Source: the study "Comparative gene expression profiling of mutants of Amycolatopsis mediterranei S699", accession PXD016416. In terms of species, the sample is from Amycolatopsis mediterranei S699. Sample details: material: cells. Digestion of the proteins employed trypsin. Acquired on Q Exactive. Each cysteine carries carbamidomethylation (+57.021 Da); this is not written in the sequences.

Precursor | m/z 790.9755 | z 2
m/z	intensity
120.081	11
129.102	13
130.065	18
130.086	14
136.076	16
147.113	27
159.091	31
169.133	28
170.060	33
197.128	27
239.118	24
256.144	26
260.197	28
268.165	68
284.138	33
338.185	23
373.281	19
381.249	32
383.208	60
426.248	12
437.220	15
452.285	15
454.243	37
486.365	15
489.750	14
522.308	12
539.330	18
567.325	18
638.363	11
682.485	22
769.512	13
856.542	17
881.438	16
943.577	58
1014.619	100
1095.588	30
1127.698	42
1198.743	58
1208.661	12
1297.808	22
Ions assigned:
  147.113 y1 +K
  260.197 y2 +I
  373.281 y3 +L
  486.365 y4 +I
  682.485 y6 +PV
  769.512 y7 +S
  856.542 y8 +S
  943.577 y9 +S
  1014.619 y10 +A
  1127.698 y11 +I
  1198.743 y12 +A
  1297.808 y13 +V
  284.138 b2 +WP
  383.208 b3 +V
  454.243 b4 +A
  567.325 b5 +I
  638.363 b6 +A
  1095.588 b11
  1208.661 b12 +I
  129.102 y1-18
  130.086 y1-17
  881.438 b9-18
  256.144 a2
  426.248 a4
  539.330 a5
  169.133 internal PV-28
  197.128 internal PV
  268.165 internal PVA
  381.249 internal PVAI
  452.285 internal PVAIA
  159.091 imm(W)
Ranking:
  WPVAIASSSPVILIK [high]
Modified residues: none; Bonds covered: 12 of 14; Organism: Amycolatopsis mediterranei; Precursor neutral mass: 1579.936 Da; Residues the ladder does not order: W1-P2, P10-V11